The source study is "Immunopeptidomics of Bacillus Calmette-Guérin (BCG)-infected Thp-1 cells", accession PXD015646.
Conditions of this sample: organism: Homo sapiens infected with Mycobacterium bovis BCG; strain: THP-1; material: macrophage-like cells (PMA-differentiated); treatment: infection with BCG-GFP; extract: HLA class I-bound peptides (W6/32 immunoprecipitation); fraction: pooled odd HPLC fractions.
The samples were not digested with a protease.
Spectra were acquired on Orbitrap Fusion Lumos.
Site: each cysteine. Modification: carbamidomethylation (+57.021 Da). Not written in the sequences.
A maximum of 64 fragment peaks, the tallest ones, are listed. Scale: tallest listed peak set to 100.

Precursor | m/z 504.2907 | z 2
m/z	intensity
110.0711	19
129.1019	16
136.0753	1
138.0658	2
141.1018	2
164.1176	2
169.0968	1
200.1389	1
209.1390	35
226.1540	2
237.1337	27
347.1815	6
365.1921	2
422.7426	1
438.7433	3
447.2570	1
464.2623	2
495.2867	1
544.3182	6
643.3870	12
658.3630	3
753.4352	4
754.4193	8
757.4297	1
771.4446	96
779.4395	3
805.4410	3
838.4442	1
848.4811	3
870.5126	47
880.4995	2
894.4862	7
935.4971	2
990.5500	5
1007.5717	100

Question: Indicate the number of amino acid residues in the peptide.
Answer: 9 amino acid residues.

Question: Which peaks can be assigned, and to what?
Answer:
- 544.3182: y5
- 643.3870: y6
- 771.4446: y7
- 870.5126: y8
- 237.1337: b2
- 365.1921: b3
- 464.2623: b4
- 805.4410: b7
- 438.7433: b8++
- 754.4193: y7-NH3
- 347.1815: b3-H2O
- 209.1390: a2
- 495.2867: precursor-H2O++
- 1007.5717: precursor
- 110.0711: imm H

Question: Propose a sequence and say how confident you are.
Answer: HVQVARNAL, 0.99

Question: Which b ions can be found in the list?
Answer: b2, b3, b4, b7 and b8.

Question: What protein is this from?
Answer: Sialoadhesin (SIGLEC1, Q9BZZ2, Homo sapiens), residues 1401 to 1409.